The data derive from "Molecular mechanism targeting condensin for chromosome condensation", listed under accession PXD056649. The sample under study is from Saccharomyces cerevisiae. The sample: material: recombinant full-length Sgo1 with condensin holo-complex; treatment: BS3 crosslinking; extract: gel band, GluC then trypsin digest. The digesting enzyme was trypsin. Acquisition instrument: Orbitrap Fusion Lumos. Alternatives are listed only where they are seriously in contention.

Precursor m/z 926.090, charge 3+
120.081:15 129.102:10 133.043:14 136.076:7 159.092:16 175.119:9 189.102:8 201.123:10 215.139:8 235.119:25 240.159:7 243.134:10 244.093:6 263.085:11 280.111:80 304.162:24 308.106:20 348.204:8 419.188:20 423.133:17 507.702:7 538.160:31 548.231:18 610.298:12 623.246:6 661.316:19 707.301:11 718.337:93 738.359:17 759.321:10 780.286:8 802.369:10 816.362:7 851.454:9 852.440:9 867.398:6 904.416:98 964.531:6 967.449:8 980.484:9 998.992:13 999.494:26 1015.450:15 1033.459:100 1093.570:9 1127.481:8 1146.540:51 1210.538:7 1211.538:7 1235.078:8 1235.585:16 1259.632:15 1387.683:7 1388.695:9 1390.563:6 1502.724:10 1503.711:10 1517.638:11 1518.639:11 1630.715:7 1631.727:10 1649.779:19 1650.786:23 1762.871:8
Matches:
#1 C[+57.0215]FDDIEPHIFDQLIEWGLEDRE, probability 0.99
Modified residues: carbamidomethylation on C1
Formula: C124H178N30O41S
Calculated monoisotopic mass: 2775.2486 Da
Bonds covered: 17 of 21
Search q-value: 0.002
Protein: Condensin complex subunit 3 (YCG1, Q06680)
Protein positions: 267-288
Organism: Saccharomyces cerevisiae
Order not fixed by the main ion series: C1-F2, I5-E6, P7-H8, R21-E22
Interpreted peaks:
120.081 → Imm-F
133.043 → a1+
159.092 → Imm-W
215.139 → int. IE-CO
235.119 → int. PH
243.134 → int. IE
244.093 → int. DQ
280.111 → a2+
304.162 → y2+
308.106 → b2+
348.204 → int. PHI
419.188 → y3+
423.133 → b3+
507.702 → b8++
538.160 → b4+
548.231 → y4+
610.298 → int. PHIFD
661.316 → y5+
718.337 → y6+
738.359 → int. PHIFDQ
759.321 → b12++
780.286 → b6+
904.416 → y7+
998.992 → y16++
999.494 → y16++ iso1
1015.450 → y8-H2O+
1033.459 → y8+
1127.481 → b9+
1146.540 → y9+
1235.078 → y20++
1235.585 → y20++ iso1
1259.632 → y10+
1387.683 → y11+
1388.695 → y11+ iso1
1502.724 → y12+
1517.638 → b12+
1518.639 → b12+ iso1
1630.715 → b13+
1631.727 → b13+ iso1
1649.779 → y13+
1650.786 → y13+ iso1
1762.871 → y14+